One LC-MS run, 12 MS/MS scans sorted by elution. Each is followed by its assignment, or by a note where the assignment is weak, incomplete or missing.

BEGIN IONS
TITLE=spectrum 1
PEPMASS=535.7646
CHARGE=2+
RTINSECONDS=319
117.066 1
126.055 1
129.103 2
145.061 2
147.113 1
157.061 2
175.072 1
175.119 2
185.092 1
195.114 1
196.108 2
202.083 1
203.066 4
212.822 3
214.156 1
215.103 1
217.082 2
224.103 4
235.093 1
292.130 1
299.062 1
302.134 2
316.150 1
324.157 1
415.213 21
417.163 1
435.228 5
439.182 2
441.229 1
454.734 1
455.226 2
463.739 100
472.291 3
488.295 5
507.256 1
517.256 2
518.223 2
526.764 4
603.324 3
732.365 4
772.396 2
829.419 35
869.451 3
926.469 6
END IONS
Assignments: y7++ 463.739; y6+ 829.419; y6++ 415.213; y7+ 926.469; y3+ 488.295; y5+ 732.365; b3-H2O+ 224.103; parent-H2O++ 526.764; y4+ 603.324; y1+ 175.119; int(PPED) 439.182; b2+ 145.061; y7-NH3++ 455.226; a2+ 117.066; int(SP) 185.092; y7-H2O++ 454.734; int(PPE) 324.157; y8++ 507.256; int(PP) 195.114
Proposed peptide: GSPPEDK[Carbamidomethyl]QR
Probability: 0.70

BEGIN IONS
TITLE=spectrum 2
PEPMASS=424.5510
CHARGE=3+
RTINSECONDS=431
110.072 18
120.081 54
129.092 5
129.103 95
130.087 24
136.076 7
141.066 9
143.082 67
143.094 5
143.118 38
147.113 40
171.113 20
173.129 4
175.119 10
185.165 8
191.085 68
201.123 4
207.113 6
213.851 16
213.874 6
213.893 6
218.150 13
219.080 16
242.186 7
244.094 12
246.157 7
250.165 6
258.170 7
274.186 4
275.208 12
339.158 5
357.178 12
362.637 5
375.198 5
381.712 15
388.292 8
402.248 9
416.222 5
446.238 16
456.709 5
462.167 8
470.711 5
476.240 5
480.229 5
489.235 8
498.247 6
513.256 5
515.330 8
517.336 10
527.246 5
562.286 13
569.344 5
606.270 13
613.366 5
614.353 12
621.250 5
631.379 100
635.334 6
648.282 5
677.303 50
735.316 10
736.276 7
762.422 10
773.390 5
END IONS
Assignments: y1-H2O+ 129.103; F immonium 120.081; y1+ 147.113; y1-NH3+ 130.087; H immonium 110.072; y2+ 218.150; y9++ 562.286; y8-H2O++ 489.235; y8++ 498.247; y9+++ 375.198; b7++ 470.711; b8++ 527.246; y5+ 569.344; y2-NH3+ 201.123
Proposed peptide: FKEC[Carbamidomethyl]HTHLAK at M+1
Probability: 0.99
Mods: carbamidomethylation on C4
Intensity explained: 30%
Bonds covered: 6 of 9

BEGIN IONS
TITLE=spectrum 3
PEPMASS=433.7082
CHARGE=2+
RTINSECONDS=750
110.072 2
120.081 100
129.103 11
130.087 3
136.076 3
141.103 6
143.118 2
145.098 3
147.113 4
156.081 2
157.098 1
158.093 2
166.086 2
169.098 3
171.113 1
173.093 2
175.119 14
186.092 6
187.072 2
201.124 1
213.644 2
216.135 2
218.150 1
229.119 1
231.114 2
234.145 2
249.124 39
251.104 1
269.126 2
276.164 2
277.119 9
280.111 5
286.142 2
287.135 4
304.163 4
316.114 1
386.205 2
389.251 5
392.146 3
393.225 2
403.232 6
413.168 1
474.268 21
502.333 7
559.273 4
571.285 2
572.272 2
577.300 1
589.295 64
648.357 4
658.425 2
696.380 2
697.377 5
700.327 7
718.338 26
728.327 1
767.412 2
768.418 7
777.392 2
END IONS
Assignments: F immonium 120.081; y5+ 589.295; a2+ 249.124; y6+ 718.338; y4+ 474.268; y1+ 175.119; b2+ 277.119; y6-H2O+ 700.327; y3+ 403.232; y2+ 304.163; y2-NH3+ 287.135; b3+ 392.146; int(AV-CO) 143.118; y5-NH3+ 572.272; int(DA) 187.072; y1-NH3+ 158.093; int(DAV) 286.142; y3-NH3+ 386.205; y5-H2O+ 571.285; int(VE) 229.119; int(EDA) 316.114; int(VE-CO) 201.124; int(AV) 171.113
Proposed peptide: FEDAVER at M+1
Probability: 0.99
Mods: none
Intensity explained: 73%
Bonds covered: 6 of 6

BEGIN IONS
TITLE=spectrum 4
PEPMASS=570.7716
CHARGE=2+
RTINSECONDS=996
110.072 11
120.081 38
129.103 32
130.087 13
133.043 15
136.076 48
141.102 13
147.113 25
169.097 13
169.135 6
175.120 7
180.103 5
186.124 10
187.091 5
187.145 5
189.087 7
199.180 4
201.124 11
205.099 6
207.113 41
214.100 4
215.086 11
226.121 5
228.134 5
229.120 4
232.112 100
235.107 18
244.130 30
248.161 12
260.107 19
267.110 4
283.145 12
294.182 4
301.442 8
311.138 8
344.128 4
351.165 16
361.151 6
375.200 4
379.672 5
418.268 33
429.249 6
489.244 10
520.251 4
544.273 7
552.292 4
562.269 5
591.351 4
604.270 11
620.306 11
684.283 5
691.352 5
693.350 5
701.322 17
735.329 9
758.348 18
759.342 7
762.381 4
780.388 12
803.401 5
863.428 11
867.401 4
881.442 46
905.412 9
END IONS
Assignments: a2+ 232.112; y8+ 881.442; y4+ 418.268; y1-H2O+ 129.103; y1+ 147.113; b2+ 260.107; a1+ 133.043; y1-NH3+ 130.087; y7+ 780.388; y2+ 248.161; y8-H2O+ 863.428; b3+ 361.151; y6+ 693.350; y7-H2O+ 762.381
Proposed peptide: C[Carbamidomethyl]VTSGW[Dioxidation]GLTK
Probability: 0.85
Mods: carbamidomethylation on C1 and dioxidation on W6
Precursor mass error: +0.5 ppm
Intensity explained: 40%
Bonds covered: 6 of 9

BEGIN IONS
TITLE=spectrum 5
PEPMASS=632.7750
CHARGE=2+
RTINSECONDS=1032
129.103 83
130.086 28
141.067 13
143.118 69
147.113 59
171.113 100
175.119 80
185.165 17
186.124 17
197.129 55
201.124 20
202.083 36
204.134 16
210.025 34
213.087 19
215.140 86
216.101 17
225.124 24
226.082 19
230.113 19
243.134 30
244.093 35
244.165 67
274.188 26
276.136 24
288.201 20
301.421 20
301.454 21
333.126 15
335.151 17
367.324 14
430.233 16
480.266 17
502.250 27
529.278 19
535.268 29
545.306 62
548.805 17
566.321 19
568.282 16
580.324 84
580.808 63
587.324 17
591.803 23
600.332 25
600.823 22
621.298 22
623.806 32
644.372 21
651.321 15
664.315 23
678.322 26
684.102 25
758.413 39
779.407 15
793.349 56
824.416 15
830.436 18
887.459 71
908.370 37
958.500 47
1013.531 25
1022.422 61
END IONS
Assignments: a2+ 215.140; y1+ 175.119; y8+ 1022.422; y6+ 793.349; y7+ 908.370; b2+ 243.134; y2+ 274.188; y5+ 678.322; b2-H2O+ 225.124; y4+ 621.298
Proposed peptide: ELNDDGEW[Dioxidation]VR
Probability: 0.85
Mods: dioxidation on W8
Precursor mass error: -1.0 ppm
Intensity explained: 21%
Bonds covered: 7 of 9

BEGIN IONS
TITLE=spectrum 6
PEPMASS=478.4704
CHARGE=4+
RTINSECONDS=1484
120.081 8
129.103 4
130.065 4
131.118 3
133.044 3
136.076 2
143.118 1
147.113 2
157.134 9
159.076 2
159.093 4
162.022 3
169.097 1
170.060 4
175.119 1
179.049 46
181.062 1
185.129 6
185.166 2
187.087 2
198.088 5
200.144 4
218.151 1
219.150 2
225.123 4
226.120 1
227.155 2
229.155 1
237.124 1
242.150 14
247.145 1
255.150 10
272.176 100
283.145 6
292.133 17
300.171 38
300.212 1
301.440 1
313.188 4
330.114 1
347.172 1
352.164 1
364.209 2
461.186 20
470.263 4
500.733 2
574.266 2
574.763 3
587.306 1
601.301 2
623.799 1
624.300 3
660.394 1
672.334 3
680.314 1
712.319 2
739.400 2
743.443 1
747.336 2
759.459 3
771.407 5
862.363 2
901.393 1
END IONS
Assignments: F immonium 120.081; b8+ 771.407; b7+ 672.334; b11-NH3++ isotope 574.763; C(cam) immonium 133.044; b11-NH3++ 574.266; y7+ 862.363; y12++ 712.319; b6+ 601.301; y6+ 747.336; b2+ 159.076; y5+ 587.306; y1+ 175.119
Proposed peptide: TGSNKP[Oxidation]AVFMDC[Carbamidomethyl]GFHAR
Probability: 0.60
Also possible: TGSNKPAVFM[Oxidation]DC[Carbamidomethyl]GFHAR (confidence 0.20)
Localization is not certain.

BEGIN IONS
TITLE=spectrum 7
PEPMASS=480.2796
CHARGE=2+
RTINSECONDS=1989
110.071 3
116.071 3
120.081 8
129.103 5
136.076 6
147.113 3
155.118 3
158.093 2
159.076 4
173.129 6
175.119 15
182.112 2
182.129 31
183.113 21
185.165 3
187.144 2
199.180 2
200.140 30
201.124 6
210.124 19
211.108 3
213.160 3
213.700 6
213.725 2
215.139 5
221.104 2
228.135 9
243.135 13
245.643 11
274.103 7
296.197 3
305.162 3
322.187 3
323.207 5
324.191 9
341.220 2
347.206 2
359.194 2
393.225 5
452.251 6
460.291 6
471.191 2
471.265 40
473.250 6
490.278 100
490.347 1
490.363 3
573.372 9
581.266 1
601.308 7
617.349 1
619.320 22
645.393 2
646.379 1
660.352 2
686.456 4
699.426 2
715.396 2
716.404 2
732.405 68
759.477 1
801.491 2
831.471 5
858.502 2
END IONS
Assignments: y1+ 175.119; y5+ 573.372; b3+ 274.103; y4+ 460.291; y6+ 686.456; b2+ 159.076; y7+ 801.491; y8+ 858.502; y3+ 347.206; y1-NH3+ 158.093
Proposed peptide: TGDILLTAR
Probability: 0.90
Mods: none
Precursor mass error: -0.1 ppm
Intensity explained: 9%
Bonds covered: 7 of 8

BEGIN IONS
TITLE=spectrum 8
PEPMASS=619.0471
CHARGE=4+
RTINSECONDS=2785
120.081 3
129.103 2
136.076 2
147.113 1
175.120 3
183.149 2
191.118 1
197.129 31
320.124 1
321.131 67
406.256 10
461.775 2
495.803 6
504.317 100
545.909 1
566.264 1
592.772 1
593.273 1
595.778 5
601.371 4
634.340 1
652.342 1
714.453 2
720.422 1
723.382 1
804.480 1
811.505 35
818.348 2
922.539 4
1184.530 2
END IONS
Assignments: F immonium 120.081; y14-NH3++ 818.348; y10+ 1184.530; Y immonium 136.076; y1-H2O+ 129.103; b8+ 723.382; b7+ 652.342; y10++ isotope 593.273; y10++ 592.772; b7-H2O+ 634.340; y1+ 147.113
Proposed peptide: SHIAVSGAPSAYFPQGEDC[Carbamidomethyl]HITK at M+1
Probability: 0.60

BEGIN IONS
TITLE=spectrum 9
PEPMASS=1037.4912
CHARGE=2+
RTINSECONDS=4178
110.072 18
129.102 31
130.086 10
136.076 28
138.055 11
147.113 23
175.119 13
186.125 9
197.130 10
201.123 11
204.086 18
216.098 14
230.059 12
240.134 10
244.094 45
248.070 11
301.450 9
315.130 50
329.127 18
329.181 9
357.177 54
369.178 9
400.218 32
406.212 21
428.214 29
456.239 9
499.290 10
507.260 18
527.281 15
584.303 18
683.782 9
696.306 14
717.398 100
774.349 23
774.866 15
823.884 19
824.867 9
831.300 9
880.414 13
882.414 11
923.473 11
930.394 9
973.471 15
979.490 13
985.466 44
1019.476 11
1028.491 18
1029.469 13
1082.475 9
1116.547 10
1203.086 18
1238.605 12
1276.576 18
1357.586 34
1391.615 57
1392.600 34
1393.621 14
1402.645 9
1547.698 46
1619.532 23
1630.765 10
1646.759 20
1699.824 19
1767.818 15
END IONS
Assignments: y6+ 717.398; y11+ 1391.615; int(GADI) 357.177; b4+ 315.130; y13+ 1547.698; int(GAD) 244.094; b13+ 1357.586; a5+ 400.218; y1-H2O+ 129.102; b5+ 428.214; y1+ 147.113; y13++ 774.349; y3+ 406.212; y14+ 1646.759; y14++ 823.884; H immonium 110.072; b7+ 584.303; y4+ 507.260; y10+ 1276.576; parent-H2O++ 1028.491; b6+ 527.281; y17++ 973.471; y11++ 696.306; y8+ 979.490; a6+ 499.290; y9+ 1116.547; y1-NH3+ 130.086
Proposed peptide: AGADIVGVN[Deamidated]C[Carbamidomethyl]HFDPLTC[Carbamidomethyl]VK
Probability: 0.98
Mods: deamidation on N9, carbamidomethylation on C10 and carbamidomethylation on C17
Precursor mass error: +0.9 ppm
Intensity explained: 60%
Bonds covered: 13 of 18

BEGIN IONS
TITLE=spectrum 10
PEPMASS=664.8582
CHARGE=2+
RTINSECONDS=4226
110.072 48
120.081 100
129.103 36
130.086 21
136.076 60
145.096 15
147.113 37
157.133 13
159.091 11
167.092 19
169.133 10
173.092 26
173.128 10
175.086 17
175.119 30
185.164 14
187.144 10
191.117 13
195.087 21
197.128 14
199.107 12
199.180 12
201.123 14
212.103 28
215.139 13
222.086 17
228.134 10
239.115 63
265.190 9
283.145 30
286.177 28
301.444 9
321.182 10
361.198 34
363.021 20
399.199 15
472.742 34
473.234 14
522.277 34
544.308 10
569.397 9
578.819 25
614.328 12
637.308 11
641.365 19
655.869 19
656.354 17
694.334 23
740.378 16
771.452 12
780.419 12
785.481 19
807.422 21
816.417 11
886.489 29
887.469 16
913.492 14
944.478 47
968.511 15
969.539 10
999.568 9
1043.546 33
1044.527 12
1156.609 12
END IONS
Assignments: F immonium 120.081; H immonium 110.072; y6+ 944.478; y7++ 522.277; y2+ 361.198; y6++ 472.742; y7+ 1043.546; y1+ 175.119; b3+ 286.177; b2+ 173.092; y8++ 578.819; y4+ 694.334; y5+ 807.422; parent-NH3++ 656.354; b8+ 968.511; a2+ 145.096; y9++ 614.328; W immonium 159.091
Proposed peptide: TAIVHLFE[Carbamidomethyl]WR
Probability: 0.65

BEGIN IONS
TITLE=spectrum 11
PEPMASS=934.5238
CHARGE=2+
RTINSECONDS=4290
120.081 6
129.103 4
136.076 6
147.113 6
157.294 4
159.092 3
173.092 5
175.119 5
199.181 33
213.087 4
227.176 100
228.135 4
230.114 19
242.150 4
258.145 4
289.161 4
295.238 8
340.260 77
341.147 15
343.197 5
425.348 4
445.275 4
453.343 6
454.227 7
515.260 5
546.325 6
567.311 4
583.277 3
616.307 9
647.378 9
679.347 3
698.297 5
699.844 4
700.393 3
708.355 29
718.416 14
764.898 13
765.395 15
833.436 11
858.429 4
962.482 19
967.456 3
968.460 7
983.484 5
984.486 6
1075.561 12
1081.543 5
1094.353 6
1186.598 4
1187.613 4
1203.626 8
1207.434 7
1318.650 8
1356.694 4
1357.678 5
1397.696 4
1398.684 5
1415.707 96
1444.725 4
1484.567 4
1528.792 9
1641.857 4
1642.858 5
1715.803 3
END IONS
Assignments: b2+ 227.176; y13+ 1415.707; b3+ 340.260; a2+ 199.181; y13++ 708.355; y9+ 962.482; y14++ isotope 765.395; int(PDQ) 341.147; y7+ 718.416; y14++ 764.898; y10+ 1075.561; y8+ 833.436; y14+ 1528.792; y6+ 647.378; y11+ 1203.626; y12+ 1318.650; int(LPDQ) 454.227; y1+ 147.113; y5+ 546.325; b4+ 453.343; y15+ isotope 1642.858; int(PDQIED) 698.297; y13-NH3+ 1398.684; int(AT) 173.092; a4+ 425.348; y4+ 445.275; int(QI) 242.150; y15+ 1641.857; int(PD) 213.087; y13-NH3++ 699.844; y13-H2O+ 1397.696; y2-NH3+ 258.145; y11-NH3+ 1186.598; y1-H2O+ 129.103; int(PDQIE) 583.277; y7-H2O+ 700.393
Proposed peptide: LIILPDQIEDATTGLQK
Probability: 0.99
Mods: none
Precursor mass error: +1.5 ppm
Intensity explained: 79%
Bonds covered: 13 of 16

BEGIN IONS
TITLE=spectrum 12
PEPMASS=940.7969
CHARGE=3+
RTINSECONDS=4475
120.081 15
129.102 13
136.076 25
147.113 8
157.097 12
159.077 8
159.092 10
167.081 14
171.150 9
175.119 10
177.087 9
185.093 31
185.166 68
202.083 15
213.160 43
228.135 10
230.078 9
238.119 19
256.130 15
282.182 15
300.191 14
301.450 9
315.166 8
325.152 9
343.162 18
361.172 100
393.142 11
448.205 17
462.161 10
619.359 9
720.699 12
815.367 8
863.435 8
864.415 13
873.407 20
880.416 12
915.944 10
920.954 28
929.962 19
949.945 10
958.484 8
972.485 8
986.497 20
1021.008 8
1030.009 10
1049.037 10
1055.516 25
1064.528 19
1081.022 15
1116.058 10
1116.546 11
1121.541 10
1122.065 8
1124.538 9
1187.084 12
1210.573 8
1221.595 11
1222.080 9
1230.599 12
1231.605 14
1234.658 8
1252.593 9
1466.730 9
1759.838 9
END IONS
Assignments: y4+ 361.172; a2+ 185.166; b2+ 213.160; int(SP) 185.093; b17-H2O++ 920.954; b18++ 986.497; b16++ 873.407; int(PSA-H2O) 238.119; b17++ 929.962; b20-H2O++ 1064.528; y4-H2O+ 343.162; y5+ 448.205; int(PSA) 256.130; int(NS) 202.083; F immonium 120.081; b3-H2O+ 282.182; int(SP-H2O) 167.081; b3+ 300.191; b16-H2O++ 864.415; b22++ 1187.084; b23++ 1230.599; int(SP-CO) 157.097; b23-H2O++ 1221.595; b19++ 1030.009; int(IN) 228.135; y24-NH3++ 1252.593; y2+ 177.087; b23-NH3++ 1222.080; int(SIN) 315.166; b19-H2O++ 1021.008; y2-H2O+ 159.077
Proposed peptide: VLSFSSVSDVHSHFESLISSINSPSAS
Probability: 0.90
Mods: none
Precursor mass error: +2.7 ppm
Intensity explained: 64%
Bonds covered: 9 of 26

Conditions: Species of origin: Danio rerio. The sample was digested using trypsin. MS instrument: Q Exactive HF | fragmentation: HCD.